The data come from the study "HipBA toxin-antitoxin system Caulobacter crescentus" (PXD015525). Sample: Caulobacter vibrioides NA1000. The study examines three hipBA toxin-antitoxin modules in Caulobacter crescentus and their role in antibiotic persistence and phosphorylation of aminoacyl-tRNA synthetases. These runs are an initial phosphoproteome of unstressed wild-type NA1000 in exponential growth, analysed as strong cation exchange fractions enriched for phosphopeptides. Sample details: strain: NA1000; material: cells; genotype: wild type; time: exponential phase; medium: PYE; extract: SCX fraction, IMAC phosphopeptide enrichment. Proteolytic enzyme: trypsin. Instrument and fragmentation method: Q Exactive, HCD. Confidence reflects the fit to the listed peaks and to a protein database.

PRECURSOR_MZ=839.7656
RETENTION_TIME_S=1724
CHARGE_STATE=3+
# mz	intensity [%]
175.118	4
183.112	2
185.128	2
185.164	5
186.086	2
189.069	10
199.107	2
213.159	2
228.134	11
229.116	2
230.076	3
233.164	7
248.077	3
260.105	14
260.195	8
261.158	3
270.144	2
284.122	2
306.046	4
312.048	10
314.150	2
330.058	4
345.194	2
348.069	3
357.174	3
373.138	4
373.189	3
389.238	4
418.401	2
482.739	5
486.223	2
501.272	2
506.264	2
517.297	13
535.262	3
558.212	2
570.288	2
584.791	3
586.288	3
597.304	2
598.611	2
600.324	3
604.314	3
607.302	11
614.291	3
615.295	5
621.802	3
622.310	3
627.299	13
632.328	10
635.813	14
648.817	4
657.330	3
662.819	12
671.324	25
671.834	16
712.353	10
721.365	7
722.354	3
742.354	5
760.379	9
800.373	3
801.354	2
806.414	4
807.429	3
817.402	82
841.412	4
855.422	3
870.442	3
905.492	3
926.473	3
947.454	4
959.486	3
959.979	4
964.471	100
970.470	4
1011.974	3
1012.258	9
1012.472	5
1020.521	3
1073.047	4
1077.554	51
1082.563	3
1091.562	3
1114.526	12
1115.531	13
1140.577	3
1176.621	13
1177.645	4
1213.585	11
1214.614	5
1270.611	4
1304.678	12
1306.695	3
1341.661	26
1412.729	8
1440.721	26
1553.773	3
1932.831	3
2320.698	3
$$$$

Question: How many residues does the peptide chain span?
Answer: Peptide length = 23 residues.

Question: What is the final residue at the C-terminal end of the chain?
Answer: Lysine, symbol K.

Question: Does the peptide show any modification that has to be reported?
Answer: Nope.

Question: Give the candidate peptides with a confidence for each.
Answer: GMALNLERDNVGAVIFGQDQEIK
Assignment confidence: 99%

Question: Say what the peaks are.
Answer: 185.128 -> int. AL | 185.164 -> int. VI-28 | 186.086 -> int. GQ | 189.069 -> b2 | 213.159 -> int. VI | 228.134 -> int. LN | 230.076 -> int. DN | 233.164 -> int. IF-28 | 260.105 -> b3 | 260.195 -> y2 | 261.158 -> int. IF | 345.194 -> a4 | 357.174 -> int. NLE | 373.189 -> b4 | 389.238 -> y3 | 482.739 -> y8^2 | 517.297 -> y4 | 607.302 -> b11^2 | 615.295 -> y5-17 | 627.299 -> b12-17^2 | 632.328 -> y5 | 635.813 -> b12^2 | 662.819 -> b13-17^2 | 671.324 -> b13^2 | 712.353 -> b14-17^2 | 760.379 -> y6 | 800.373 -> y7-17 | 817.402 -> y7 | 870.442 -> b17-18^2 | 959.486 -> y17^2 | 959.979 -> y17^2+i | 964.471 -> y8 | 1073.047 -> y19^2 | 1077.554 -> y9 | 1114.526 -> b10 | 1115.531 -> b10+i | 1176.621 -> y10 | 1213.585 -> b11 | 1270.611 -> b12 | 1304.678 -> y12 | 1341.661 -> b13 | 1412.729 -> a14 | 1440.721 -> b14

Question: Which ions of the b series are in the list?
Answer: b2, b3, b4, b10, b11, b12, b13 and b14.

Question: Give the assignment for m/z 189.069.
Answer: The ion b2 accounts for m/z 189.069: the first 2 residues (GM), charge 1+.

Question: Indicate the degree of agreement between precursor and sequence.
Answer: We calculate m/z 839.7637, so the error is +2.2 ppm.

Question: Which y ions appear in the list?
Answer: y2, y3, y4, y5, y6, y7, y8, y9, y10, y12, y17 and y19.